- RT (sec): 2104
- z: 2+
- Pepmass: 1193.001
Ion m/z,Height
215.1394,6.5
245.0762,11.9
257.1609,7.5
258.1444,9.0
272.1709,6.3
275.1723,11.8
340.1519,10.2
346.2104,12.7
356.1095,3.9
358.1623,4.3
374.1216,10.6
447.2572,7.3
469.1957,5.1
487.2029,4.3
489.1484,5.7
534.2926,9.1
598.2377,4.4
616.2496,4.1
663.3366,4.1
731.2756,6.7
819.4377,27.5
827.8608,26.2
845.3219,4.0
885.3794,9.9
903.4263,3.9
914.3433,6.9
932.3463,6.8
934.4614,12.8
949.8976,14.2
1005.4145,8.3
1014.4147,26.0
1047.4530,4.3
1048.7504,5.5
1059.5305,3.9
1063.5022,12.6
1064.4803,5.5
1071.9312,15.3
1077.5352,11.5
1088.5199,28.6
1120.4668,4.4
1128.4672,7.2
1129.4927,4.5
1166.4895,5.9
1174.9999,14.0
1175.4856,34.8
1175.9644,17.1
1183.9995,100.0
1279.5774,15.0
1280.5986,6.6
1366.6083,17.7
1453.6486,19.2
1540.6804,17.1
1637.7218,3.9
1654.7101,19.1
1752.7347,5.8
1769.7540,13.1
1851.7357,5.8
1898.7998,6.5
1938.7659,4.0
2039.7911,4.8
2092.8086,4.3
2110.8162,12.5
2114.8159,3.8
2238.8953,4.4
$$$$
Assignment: ELDEEDNSSSSEEDRESTAQK
Confidence: 99%
Runners-up: none close
Modifications: none | Calculated monoisotopic mass: 2383.9735 Da | Protein match: Formin-binding protein 4 (FNBP4, Q8N3X1) | Residues: 956-976 | Observed mass: 2383.987 Da | Order taken from the database: S11-E12
Peaks accounted for: 215.1394 -> a2+ | 245.0762 -> DE internal | 257.1609 -> y2-H2O+ | 258.1444 -> y2-NH3+ | 275.1723 -> y2+ | 340.1519 -> b3-H2O+ | 346.2104 -> y3+ | 356.1095 -> DEE-H2O internal | 358.1623 -> b3+ | 374.1216 -> DEE internal | 447.2572 -> y4+ | 469.1957 -> b4-H2O+ | 487.2029 -> b4+ | 489.1484 -> DEED internal | 534.2926 -> y5+ | 598.2377 -> b5-H2O+ | 616.2496 -> b5+ | 663.3366 -> y6+ | 731.2756 -> b6+ | 819.4377 -> y7+ | 827.8608 -> y15++ | 845.3219 -> b7+ | 885.3794 -> y16++ | 914.3433 -> b8-H2O+ | 932.3463 -> b8+ | 934.4614 -> y8+ | 949.8976 -> y17++ | 1005.4145 -> y18-H2O++ | 1014.4147 -> y18++ | 1063.5022 -> y9+ | 1071.9312 -> y19++ | 1128.4672 -> y20++ | 1183.9995 -> p-H2O++ | 1279.5774 -> y11+ | 1366.6083 -> y12+ | 1453.6486 -> y13+ | 1540.6804 -> y14+ | 1654.7101 -> y15+ | 1752.7347 -> y16-NH3+ | 1769.7540 -> y16+ | 1851.7357 -> b16+ | 1898.7998 -> y17+ | 1938.7659 -> b17+ | 2039.7911 -> b18+ | 2092.8086 -> b19-H2O+ | 2110.8162 -> b19+ | 2238.8953 -> b20+

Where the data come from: Species: Homo sapiens. Whole cell lysates pulled down with anti-Flag affinity gel; eluates run on SDS-PAGE, Coomassie-stained, all bands excised and in-gel digested; LC-MS/MS on Q Exactive HF; proteins searched against human UniProt at 1% FDR. The protease here was trypsin. Instrument: Q Exactive HF; fragmentation: HCD.